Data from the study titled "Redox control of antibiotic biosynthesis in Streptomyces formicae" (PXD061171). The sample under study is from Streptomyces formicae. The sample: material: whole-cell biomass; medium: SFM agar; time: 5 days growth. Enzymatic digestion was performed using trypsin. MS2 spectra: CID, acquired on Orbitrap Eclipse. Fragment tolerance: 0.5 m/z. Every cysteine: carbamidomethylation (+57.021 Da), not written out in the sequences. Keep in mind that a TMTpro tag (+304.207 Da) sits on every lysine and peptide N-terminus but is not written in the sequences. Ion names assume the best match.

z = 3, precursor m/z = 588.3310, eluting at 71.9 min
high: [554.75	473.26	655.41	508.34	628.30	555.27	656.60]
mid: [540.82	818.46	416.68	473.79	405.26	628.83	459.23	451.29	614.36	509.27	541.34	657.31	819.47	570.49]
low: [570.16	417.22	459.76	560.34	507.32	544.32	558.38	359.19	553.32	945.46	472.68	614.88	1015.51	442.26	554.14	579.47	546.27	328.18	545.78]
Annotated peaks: y3++ = 328.18, b3++ = 359.19, b4++ = 416.68, b1+ = 442.26, y1+ = 451.29, b5++ = 473.26, y2+ = 508.34, y2+ isotope = 509.27, b6++ = 554.75, b7++ = 628.30, y3+ = 655.41, y3+ isotope = 656.60, y4+ = 818.46, y4+ isotope = 819.47, b5+ = 945.46
Suggested sequence: HFQDLYFGK (99%)
PTMs: only the fixed ones
Molecular formula: C72[13C]14H125N15[15N]4O20
Monoisotopic mass: 1761.9699 Da
Precursor error: +0.7 ppm
Cleavages seen: 7 of 8
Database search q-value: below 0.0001
Source protein: Putative secreted protease (KY5_3060c, A0A291Q939)
Measured neutral mass: 1761.971 Da
Order not fixed by the main ion series: F2-Q3